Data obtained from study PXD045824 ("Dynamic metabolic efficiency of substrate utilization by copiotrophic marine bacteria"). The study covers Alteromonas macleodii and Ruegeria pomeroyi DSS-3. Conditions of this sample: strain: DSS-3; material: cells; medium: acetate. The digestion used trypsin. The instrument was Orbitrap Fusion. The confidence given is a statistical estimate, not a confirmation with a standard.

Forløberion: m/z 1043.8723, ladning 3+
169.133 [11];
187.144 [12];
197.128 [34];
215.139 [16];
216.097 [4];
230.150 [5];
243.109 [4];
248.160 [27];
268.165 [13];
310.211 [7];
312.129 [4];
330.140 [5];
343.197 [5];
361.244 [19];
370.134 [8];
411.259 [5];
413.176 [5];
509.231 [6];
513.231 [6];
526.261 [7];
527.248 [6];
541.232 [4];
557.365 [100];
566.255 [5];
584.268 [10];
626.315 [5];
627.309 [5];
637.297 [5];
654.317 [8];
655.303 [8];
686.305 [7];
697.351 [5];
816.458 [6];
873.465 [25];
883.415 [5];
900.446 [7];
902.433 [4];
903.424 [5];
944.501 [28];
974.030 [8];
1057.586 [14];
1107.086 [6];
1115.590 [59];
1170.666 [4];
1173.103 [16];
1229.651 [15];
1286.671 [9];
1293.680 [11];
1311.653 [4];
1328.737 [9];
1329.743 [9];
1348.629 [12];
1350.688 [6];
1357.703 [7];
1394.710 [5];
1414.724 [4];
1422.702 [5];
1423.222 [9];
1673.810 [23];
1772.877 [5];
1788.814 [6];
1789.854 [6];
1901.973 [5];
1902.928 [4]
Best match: LTAGSNGALDPADFDRTVGTLLAGGSDPVITK [99%]
Modified residues: none; Theoretical neutral mass: 3128.5990 Da; Bonds covered: 17 of 31; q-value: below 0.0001; Protein match: Thiamine pyrimidine synthase (SPO1788, Q5LSI0); Protein's organism: Ruegeria pomeroyi; Order taken from the database: L1-T2, G7-A8, P11-D13, F14-V18, G19-T20, G24-D27, P28-V29, T31-K32
Ion assignments:
248.160 y2
361.244 y3
557.365 y5
873.465 y9
944.501 y10
1057.586 y11
1170.666 y12
1328.737 y14
974.030 y19²⁺
1115.590 y22²⁺
1173.103 y23²⁺
1229.651 y24²⁺
1293.680 y26²⁺
1350.688 y27²⁺
1422.702 y29²⁺
215.139 b2
343.197 b4
900.446 b10
230.150 y2-H2O
1107.086 y22-NH3²⁺
197.128 b2-H2O
268.165 b3-H2O
526.261 b6-H2O
527.248 b6-NH3
584.268 b7-NH3
654.317 b8-H2O
655.303 b8-NH3
883.415 b10-NH3
187.144 a2
216.097 AGS internal
243.109 NGA internal
310.211 PVI internal
330.140 AGSN internal
411.259 PVIT internal
1329.743 y14 13C